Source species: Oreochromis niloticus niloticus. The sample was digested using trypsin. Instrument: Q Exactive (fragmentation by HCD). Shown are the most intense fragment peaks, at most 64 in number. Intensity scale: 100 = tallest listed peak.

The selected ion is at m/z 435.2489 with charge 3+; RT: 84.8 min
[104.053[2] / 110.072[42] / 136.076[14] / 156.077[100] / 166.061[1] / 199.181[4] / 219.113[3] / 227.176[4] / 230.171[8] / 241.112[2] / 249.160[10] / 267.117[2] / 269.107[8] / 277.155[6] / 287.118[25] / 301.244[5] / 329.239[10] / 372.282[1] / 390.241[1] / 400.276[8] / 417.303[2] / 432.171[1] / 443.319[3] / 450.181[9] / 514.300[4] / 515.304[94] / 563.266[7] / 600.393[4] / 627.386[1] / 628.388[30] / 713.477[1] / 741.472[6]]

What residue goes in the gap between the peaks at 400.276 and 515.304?
The gap is 115.028, which matches aspartate (D), residue mass 115.027.

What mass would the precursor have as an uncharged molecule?
Using (m/z − 1.00728) × 3, the mass is 1302.725 Da.

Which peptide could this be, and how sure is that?
  [+229.1629]-VADLLLYMH (confidence 99%)

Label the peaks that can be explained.
156.077 is y1, 287.118 is y2, 450.181 is y3, 563.266 is y4, 329.239 is b1, 400.276 is b2, 515.304 is b3, 628.388 is b4, 741.472 is b5, 269.107 is y2-H2O, 432.171 is y3-H2O, 301.244 is a1, 372.282 is a2, 600.393 is a4, 713.477 is a5, 199.181 is internal LL-CO, 227.176 is internal LL, 249.160 is internal LY-CO, 277.155 is internal LY, 390.241 is internal LLY, 104.053 is Imm-M, 110.072 is Imm-H, 136.076 is Imm-Y, 230.171 is intact tag